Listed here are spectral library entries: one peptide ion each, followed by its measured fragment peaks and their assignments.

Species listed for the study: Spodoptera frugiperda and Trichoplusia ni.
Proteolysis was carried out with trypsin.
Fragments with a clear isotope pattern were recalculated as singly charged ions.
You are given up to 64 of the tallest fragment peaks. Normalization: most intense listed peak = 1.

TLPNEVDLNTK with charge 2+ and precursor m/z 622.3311
115.0868 0.037
120.0810 0.074
129.1024 0.096 y1-H2O+
130.0864 0.056 y1-NH3+
131.1180 0.080
136.0757 0.031
142.1227 0.028
143.1178 0.052
147.1128 0.114 y1+
167.0816 0.095
173.1285 0.252
175.1190 0.064
184.1080 0.076 internal PN-CO
187.1441 1.000 a2+
195.0763 0.032
201.1233 0.132
212.1029 0.316 internal PN
215.1389 0.194 b2+
216.0978 0.041 internal NT
225.1230 0.037
230.1496 0.031 y2-H2O+
242.1499 0.050
243.1086 0.036
244.0928 0.082 internal NE
248.0699 0.062
248.1605 0.114 y2+
270.1461 0.056
276.1333 0.076
310.1739 0.032
324.1184 0.047
341.1454 0.225 internal PNE
343.1625 0.045 internal NEV
345.1777 0.058 y3-NH3+
361.1554 0.027
362.2032 0.157 y3+
395.1923 0.142
440.2150 0.083 internal PNEV
458.2668 0.036
475.2875 0.204 y4+
509.2331 0.027
538.2148 0.034
545.3086 0.076
555.2385 0.110 internal PNEVD
590.3140 0.299 y5+
609.3013 0.085
616.3414 0.182
668.3255 0.039 internal PNEVDL
680.3393 0.056
681.3395 0.108
689.3824 0.170 y6+
729.4268 0.038
730.4277 0.083
782.3721 0.035
794.4243 0.052
800.4131 0.054 y7-H2O+
818.4250 0.218 y7+
890.4570 0.033
915.4433 0.083 y8-NH3+
932.4678 0.360 y8+
977.4892 0.090
1004.5236 0.052
1012.4977 0.101 y9-NH3+
1029.5212 0.485 y9+
1041.4871 0.037
How sure: high, 99%

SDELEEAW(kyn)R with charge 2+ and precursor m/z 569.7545
110.0717 0.647
112.0761 0.151
115.0506 0.118
120.0811 0.923
129.1025 0.589
130.0501 0.385
130.0865 0.363
131.0817 0.175
136.0758 0.587
143.1180 0.198
147.0765 0.493
147.1129 0.506
157.0609 0.460
157.1337 0.414
158.0924 0.146 y1-NH3+
159.0766 0.193
164.0707 0.113
175.0717 0.407 a2+
175.1191 0.868 y1+
183.1130 0.158
183.1492 0.210
185.1652 0.196
197.1286 0.278
200.1394 0.297
201.0868 0.184
203.0663 1.000 b2+
212.1026 0.128
215.1391 0.240
218.1140 0.207
219.1492 0.194
228.1342 0.138
243.1343 0.136
245.0767 0.189
255.1457 0.146
260.1971 0.174
266.1530 0.144
272.1717 0.267
291.1334 0.146
308.1599 0.160
325.1873 0.184
331.1984 0.113
332.1090 0.419 b3+
348.1651 0.124 y2-NH3+
365.1919 0.131 y2+
386.2165 0.119
514.2756 0.175
565.2736 0.587 y4+
676.3098 0.156 y5-H2O+
694.3149 0.965 y5+
700.3542 0.219
779.3875 0.197
807.3940 0.712 y6+
808.4559 0.113
814.3955 0.536
871.4539 0.583
892.4722 0.159
893.4561 0.226
905.5099 0.276
918.4310 0.117 y7-H2O+
920.4653 0.121
927.4769 0.170
936.4438 0.276 y7+
963.5062 0.168
969.5094 0.234
How sure: fairly high, 90%